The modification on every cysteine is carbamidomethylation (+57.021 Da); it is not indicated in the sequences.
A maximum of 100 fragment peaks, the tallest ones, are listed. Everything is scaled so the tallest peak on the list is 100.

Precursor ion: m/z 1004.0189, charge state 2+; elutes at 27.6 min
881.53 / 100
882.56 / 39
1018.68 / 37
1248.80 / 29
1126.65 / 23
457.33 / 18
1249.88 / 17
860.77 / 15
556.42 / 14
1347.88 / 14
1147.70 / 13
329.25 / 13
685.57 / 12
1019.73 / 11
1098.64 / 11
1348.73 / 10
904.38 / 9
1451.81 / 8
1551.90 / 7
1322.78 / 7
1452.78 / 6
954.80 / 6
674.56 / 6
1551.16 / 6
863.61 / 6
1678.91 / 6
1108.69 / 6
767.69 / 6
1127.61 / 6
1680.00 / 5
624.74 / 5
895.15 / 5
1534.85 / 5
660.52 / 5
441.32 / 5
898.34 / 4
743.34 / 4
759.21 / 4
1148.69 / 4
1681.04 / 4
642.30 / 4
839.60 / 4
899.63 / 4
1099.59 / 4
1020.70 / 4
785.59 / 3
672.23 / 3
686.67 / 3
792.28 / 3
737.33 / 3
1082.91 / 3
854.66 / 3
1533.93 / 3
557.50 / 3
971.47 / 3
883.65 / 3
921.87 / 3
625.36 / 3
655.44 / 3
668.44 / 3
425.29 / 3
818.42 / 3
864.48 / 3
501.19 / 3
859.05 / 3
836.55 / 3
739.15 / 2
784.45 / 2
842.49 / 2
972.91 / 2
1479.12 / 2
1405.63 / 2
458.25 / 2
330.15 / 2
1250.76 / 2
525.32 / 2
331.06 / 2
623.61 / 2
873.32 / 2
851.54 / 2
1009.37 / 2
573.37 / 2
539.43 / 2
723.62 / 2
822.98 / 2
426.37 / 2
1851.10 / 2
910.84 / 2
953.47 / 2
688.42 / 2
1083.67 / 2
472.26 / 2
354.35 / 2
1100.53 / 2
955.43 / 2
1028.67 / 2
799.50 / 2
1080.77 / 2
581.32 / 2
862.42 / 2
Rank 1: VTSWGQ[Deamidated]VTEHPVEVKPGR
Est. probability: 0.95
Other candidates: none found
Modifications: deamidation on Q6; Calculated monoisotopic mass: 2006.0221 Da; Bonds covered: 13 of 17; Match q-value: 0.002; Protein match: Lipoprotein (MXAN_5683, Q1D0K2); Position in protein: 392-409; Observed mass: 2006.023 Da; Stretches of unproven order: V1-T2, W4-G5, P16-R18
Assigned peaks:
- 329.25: y3
- 457.33: y4
- 458.25: y4 M+1
- 539.43: y5-NH3
- 556.42: y5
- 557.50: y5 M+1
- 660.52: b6
- 668.44: y6-NH3
- 674.56: y12^2
- 685.57: y6
- 686.67: y6 M+1
- 739.15: y13^2
- 784.45: y7
- 842.49: b8-H2O
- 860.77: y15^2
- 863.61: y8-H2O
- 864.48: y8-H2O M+1
- 881.53: y8
- 882.56: y8 M+1
- 904.38: y16^2
- 971.47: b9-H2O
- 1018.68: y9
- 1019.73: y9 M+1
- 1098.64: a10
- 1108.69: b10-H2O
- 1126.65: b10
- 1127.61: b10 M+1
- 1147.70: y10
- 1148.69: y10 M+1
- 1248.80: y11
- 1249.88: y11 M+1
- 1322.78: b12
- 1347.88: y12
- 1348.73: y12 M+1
- 1451.81: b13
- 1452.78: b13 M+1
- 1678.91: b15
- 1680.00: b15 M+1

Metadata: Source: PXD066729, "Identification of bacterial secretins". Sample conditions: organism: Microcoleus autumnalis (Phormidium autumnale); material: cell envelope. Protein digestion was performed with trypsin. Precursors were fragmented using CID; instrument: LTQ Orbitrap Elite. Fragment masses are of low resolution, good to about 0.5 m/z.